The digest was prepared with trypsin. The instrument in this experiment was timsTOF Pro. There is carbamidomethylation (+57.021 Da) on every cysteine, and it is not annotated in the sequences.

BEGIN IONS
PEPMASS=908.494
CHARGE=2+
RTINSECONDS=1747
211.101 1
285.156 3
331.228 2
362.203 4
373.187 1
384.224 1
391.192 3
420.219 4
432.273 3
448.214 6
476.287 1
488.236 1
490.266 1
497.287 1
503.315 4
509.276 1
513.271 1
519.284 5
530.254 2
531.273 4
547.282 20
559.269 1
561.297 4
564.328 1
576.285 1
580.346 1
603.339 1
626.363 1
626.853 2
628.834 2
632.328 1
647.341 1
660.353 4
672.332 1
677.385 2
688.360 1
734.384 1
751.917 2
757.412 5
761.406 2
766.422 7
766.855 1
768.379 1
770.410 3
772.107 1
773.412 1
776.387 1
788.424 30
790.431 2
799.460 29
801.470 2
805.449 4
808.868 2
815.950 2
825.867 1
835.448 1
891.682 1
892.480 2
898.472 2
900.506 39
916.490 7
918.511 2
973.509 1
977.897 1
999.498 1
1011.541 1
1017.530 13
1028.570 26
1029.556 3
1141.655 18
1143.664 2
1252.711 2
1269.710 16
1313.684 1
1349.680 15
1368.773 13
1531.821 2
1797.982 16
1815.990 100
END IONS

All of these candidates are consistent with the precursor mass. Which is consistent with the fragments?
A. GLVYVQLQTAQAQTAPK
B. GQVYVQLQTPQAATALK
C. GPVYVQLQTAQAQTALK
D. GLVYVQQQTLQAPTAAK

The peptide is GQVYVQLQTPQAATALK (B). b and y ions that find a matching peak: 0 for A, 18 for B, 2 for C and 6 for D.

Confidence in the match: secure
Fragment ions: 285.156 b3 | 331.228 y3 | 362.203 int. VYV | 391.192 int. QVY | 420.219 a4 | 432.273 y4 | 448.214 b4 | 490.266 int. QVYV | 503.315 y5 | 530.254 b5-NH3 | 547.282 b5 | 626.363 y12-H2O^2+ | 626.853 y12-NH3^2+ | 757.412 y14-H2O^2+ | 766.422 y14^2+ | 770.410 b7-H2O | 788.424 b7 | 799.460 y8 | 815.950 y15^2+ | 898.472 b8-H2O | 900.506 y9 | 916.490 b8 | 1011.541 y10-NH3 | 1017.530 b9 | 1028.570 y10 | 1141.655 y11 | 1269.710 y12 | 1313.684 b12 | 1368.773 y13 | 1531.821 y14 | 1815.990 precursor